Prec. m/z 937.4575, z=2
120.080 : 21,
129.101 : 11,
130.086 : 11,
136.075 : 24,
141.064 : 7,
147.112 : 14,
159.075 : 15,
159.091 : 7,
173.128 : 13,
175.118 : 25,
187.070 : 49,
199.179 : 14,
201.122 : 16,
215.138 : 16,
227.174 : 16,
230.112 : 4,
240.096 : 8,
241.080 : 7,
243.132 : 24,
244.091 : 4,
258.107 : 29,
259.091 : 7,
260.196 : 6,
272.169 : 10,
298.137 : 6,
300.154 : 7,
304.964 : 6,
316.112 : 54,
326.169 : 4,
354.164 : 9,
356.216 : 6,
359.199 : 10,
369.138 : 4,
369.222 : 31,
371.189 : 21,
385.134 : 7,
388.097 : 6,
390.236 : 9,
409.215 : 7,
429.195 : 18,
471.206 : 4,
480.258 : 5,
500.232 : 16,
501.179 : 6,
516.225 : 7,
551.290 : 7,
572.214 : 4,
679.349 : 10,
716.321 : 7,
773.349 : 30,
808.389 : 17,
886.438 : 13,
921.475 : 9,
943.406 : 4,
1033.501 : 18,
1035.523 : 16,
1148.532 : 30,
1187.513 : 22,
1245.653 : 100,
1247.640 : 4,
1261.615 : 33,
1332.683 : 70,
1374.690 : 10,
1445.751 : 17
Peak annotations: 175.118 y1, 272.169 y2, 359.199 y3, 716.321 y6, 773.349 y7, 886.438 y8, 1033.501 y9, 1148.532 y10, 1261.615 y11, 1374.690 y12, 243.132 b2, 371.189 b3, 500.232 b4, 354.164 b3-NH3, 215.138 a2, 356.216 internal EIL, 120.080 imm. F
Putative peptide: LEQEILDFIGNNESPR
Confidence in the match: 90%
Modifications: none
Monoisotopic mass: 1872.9218 Da
Cleavages seen: 12 of 15
Species: Mus musculus
Observed mass: 1872.900 Da
Stretches of unproven order: L1-E2, N11-E13
Likely interfering peptide: GEELLSPLNLEQAAYAR, charge 2, m/z 937.48; its peaks: 187.070 b2, 316.112 b3, 409.215 y3, 429.195 b4, 551.290 y5, 679.349 y6, 808.389 y7, 921.475 y8, 1245.653 y11, 1332.683 y12

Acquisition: Sample source (organism): Mus musculus. Sample conditions: material: male germ cells; fraction: fraction 1. Proteolysis was carried out with trypsin. Spectra were acquired by HCD fragmentation; the instrument was Q Exactive HF.